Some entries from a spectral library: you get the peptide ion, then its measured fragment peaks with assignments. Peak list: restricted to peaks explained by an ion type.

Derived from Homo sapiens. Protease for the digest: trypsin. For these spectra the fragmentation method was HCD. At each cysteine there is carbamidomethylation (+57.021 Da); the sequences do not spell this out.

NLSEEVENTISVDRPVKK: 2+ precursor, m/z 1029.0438
(1613.887 0.062) = y14+
(1586.773 0.084) = b14+
(1484.848 0.173) = y13+
(1385.761 0.480) = y12+
(1368.760 0.053) = y12-NH3+
(1256.731 0.253) = y11+
(1239.690 0.057) = y11-NH3+
(1142.692 0.204) = y10+
(1111.542 0.074) = b10-H2O+
(1041.640 0.188) = y9+
(1020.536 1.000) = p-NH3++
(1020.042 0.384) = p-H2O++
(928.555 0.435) = y8+
(915.484 0.282) = y16++
(906.970 0.052) = y16-NH3++
(871.960 0.067) = y15++
(841.532 0.081) = y7+
(807.444 0.172) = y14++
(742.450 0.076) = y6+
(672.317 0.080) = b6+
(627.433 0.511) = y5+
(573.250 0.172) = b5+
(471.329 0.175) = y4+
(444.209 0.063) = b4+
(426.198 0.060) = b4-H2O+
(228.134 0.274) = b2+
(200.139 0.274) = a2+
(129.102 0.057) = y1-H2O+
P(correct): 99%